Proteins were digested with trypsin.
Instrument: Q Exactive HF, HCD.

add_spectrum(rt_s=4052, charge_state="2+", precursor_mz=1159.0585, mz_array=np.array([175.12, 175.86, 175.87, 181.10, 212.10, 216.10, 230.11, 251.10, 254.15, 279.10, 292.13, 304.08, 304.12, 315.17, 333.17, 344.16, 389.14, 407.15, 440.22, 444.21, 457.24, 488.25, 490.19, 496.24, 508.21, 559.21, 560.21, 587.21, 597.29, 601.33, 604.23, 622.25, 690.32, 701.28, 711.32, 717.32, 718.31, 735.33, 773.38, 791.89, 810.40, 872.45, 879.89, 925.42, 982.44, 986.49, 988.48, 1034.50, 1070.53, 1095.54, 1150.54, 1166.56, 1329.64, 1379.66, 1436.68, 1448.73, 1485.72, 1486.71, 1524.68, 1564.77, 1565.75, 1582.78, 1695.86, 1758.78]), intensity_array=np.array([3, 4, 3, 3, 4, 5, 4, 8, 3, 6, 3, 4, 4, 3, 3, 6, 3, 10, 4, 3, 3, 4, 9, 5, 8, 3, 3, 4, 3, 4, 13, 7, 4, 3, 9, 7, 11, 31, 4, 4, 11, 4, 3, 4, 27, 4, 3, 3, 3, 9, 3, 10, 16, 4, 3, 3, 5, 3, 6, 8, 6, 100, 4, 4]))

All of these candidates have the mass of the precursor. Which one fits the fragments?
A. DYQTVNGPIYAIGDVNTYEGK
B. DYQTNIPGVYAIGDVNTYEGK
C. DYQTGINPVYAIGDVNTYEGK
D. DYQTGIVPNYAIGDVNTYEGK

B: DYQTNIPGVYAIGDVNTYEGK. Match counts for b and y ions: 14 for A, 20 for B, 14 for C and 14 for D.

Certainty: 99%
Matched peaks:
m/z 1582.78: y15+
m/z 735.33: b6+
m/z 982.44: y9+
m/z 1329.64: y12+
m/z 604.23: b5-H2O+
m/z 810.40: y7+
m/z 718.31: b6-NH3+
m/z 407.15: b3+
m/z 1166.56: y11+
m/z 490.19: b4-H2O+
m/z 1095.54: y10+
m/z 711.32: y6+
m/z 1564.77: y15-H2O+
m/z 251.10: a2+
m/z 508.21: b4+
m/z 622.25: b5+
m/z 717.32: b6-H2O+
m/z 344.16: internal QTN
m/z 1565.75: y15-NH3+
m/z 279.10: b2+
m/z 216.10: internal TN
m/z 1485.72: y14+
m/z 496.24: y4+
m/z 1695.86: y16+
m/z 791.89: y15++
m/z 488.25: internal PGVYA
m/z 212.10: internal QT-H2O
m/z 601.33: internal PGVYAI
m/z 925.42: y8+
m/z 230.11: internal QT
m/z 292.13: internal YQ
m/z 597.29: y5+
m/z 254.15: internal PGV
m/z 988.48: b9+
m/z 389.14: b3-H2O+
m/z 315.17: y3-H2O+
m/z 1150.54: p-NH3++
m/z 333.17: y3+